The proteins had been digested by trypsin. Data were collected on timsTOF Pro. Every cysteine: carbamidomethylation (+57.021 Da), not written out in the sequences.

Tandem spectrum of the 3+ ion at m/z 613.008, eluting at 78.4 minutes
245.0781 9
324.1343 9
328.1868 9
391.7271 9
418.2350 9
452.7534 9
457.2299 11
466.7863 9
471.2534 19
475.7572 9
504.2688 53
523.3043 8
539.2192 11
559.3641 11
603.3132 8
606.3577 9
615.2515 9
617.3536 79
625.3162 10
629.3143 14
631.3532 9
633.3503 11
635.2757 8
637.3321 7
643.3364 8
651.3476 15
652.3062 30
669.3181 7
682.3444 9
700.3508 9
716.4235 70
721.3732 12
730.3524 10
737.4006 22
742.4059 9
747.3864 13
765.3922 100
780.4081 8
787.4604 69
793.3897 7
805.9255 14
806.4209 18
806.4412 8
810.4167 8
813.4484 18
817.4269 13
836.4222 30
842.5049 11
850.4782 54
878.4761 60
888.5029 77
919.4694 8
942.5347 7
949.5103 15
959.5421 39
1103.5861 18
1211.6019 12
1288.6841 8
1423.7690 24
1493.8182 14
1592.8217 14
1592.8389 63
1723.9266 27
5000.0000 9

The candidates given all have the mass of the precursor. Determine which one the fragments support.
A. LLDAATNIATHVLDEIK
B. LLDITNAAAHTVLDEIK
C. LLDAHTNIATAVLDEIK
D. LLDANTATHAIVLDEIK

C fits best. Series b and y, matched ions: 5 for A, 5 for B, 12 for C and 5 for D.

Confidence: secure, 99%
Peak identities:
y(4)	504.2688
y(5)	617.3536
y(6)	716.4235
y(7)	787.4604
y(8)	888.5029
y(9)	959.5421
y(15)²⁺	805.9255
y(16)	1723.9266
b(6)	651.3476
b(7)	765.3922
b(8)	878.4761
b(9)	949.5103
y(15)-H2O	1592.8217
b(7)-H2O	747.3864
b(11)-H2O	1103.5861
b(15)-H2O²⁺	780.4081
a(7)	737.4006
a(8)	850.4782
int DE	245.0781
int VLD	328.1868
int VLDE	457.2299
y(15)²⁺+i	806.4209